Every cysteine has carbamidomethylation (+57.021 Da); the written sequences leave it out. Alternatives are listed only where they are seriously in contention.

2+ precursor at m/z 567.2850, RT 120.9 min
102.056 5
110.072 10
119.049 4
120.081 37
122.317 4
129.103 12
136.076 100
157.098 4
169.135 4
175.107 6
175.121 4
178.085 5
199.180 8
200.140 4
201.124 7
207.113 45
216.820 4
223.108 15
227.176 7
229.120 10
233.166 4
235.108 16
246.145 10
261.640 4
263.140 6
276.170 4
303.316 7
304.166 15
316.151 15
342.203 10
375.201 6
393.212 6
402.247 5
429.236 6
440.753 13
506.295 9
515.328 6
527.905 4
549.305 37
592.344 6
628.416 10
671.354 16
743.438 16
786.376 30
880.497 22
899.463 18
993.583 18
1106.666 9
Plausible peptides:
1. SFLDTFFTR (98%)
Molecular formula: C54H76N12O15
Precursor mass error: +0.1 ppm
Explained intensity: 27%
Backbone bonds with an ion: 5 of 8
Measured neutral mass: 1132.555 Da
Stretches of unproven order: S1-F2, T5-F7
Fragment matches: 175.121 y1 +R; 276.170 y2 +T; 671.354 y5 +TFF; 786.376 y6 +D; 899.463 y7 +L; 235.108 b2 +SF; 207.113 a2; 120.081 immonium F

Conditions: The digest was prepared with trypsin. Precursors were fragmented using HCD.